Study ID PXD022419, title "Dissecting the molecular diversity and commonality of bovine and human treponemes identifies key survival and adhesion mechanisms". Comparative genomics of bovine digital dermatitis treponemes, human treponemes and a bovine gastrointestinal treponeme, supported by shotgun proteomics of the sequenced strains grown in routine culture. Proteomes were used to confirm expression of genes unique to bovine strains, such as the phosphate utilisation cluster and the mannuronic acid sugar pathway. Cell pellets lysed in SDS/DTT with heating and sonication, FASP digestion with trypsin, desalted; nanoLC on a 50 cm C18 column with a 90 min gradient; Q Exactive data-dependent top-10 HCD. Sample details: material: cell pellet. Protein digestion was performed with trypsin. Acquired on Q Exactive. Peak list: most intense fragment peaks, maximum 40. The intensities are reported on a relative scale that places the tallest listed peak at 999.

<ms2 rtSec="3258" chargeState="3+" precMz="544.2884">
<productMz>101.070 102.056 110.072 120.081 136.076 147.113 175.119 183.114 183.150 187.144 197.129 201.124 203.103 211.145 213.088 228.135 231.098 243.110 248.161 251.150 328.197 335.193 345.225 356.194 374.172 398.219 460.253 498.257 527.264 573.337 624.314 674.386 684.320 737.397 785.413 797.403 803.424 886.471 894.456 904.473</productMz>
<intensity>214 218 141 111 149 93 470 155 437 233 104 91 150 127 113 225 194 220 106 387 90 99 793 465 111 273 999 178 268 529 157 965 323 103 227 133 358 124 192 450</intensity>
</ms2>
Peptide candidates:
  LHFEPIPIADYSTK (0.99)
PTMs: none
Elemental formula: C77H115N17O22
Precursor error: +1.9 ppm
Explained intensity: 28%
Bonds covered: 11 of 13
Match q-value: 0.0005
Protein match: Extracellular solute-binding protein (HMPREF9195_01649, A0AA87TEN7)
Annotation: 147.113 = y(1), 248.161 = y(2), 335.193 = y(3), 498.257 = y(4), 684.320 = y(6), 797.403 = y(7), 894.456 = y(8), 251.150 = b(2), 398.219 = b(3), 527.264 = b(4), 624.314 = b(5), 737.397 = b(6), 374.172 = int(FEP), 102.056 = Imm-E, 110.072 = Imm-H, 120.081 = Imm-F, 136.076 = Imm-Y
Likely also present: LNQIGTVTETIDAVR/3 at m/z 543.97, with 175.119 = y(1), 228.135 = b(2), 345.225 = y(3), 356.194 = b(3), 460.253 = y(4), 573.337 = y(5), 674.386 = y(6), 803.424 = y(7), 904.473 = y(8)